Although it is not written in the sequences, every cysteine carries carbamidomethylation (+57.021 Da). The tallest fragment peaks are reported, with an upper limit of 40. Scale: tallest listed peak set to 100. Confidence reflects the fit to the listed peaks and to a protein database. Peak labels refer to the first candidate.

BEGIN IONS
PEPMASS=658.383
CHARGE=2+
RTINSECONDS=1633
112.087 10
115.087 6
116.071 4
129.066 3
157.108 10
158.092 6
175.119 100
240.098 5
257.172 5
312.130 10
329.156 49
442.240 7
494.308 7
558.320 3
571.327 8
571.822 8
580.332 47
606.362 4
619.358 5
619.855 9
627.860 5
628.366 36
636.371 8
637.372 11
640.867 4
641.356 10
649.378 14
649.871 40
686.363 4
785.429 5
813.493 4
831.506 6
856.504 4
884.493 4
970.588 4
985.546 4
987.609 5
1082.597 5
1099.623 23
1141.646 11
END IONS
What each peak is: y1+ (175.119), y8+ (987.609), y8++ (494.308), y10++ (580.332), b3+ (329.156), b4+ (442.240), b6+ (686.363), b7+ (785.429), b8+ (884.493), b9+ (985.546), b10+ (1141.646), b10++ (571.327), y1-H2O+ (157.108), y1-NH3+ (158.092), y8-NH3+ (970.588), y10-NH3++ (571.822), b3-NH3+ (312.130), a8+ (856.504), prec-H2O++ (649.378), prec-NH3++ (649.871), R-NH3 immonium (112.087)
Putative peptide: RGDLPFVVTRR
Match probability: 99%
Monoisotopic mass: 1314.7521 Da
Backbone bonds with an ion: 8 of 10
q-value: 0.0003
Organism: Mus musculus
Neutral mass: 1314.751 Da
Order not shown by the fragments: G2-D3, P5-F6

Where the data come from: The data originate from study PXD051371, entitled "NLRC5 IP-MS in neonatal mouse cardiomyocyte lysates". Species sampled: Mus musculus. Neonatal mouse cardiomyocyte lysates were immunoprecipitated with an anti-NLRC5 antibody or control IgG to identify NLRC5-interacting proteins. Runs appear to come from two cell conditions, likely a negative control and NLRC5 overexpression. The sample was digested using trypsin. Recorded with HCD fragmentation (instrument: Q Exactive HF).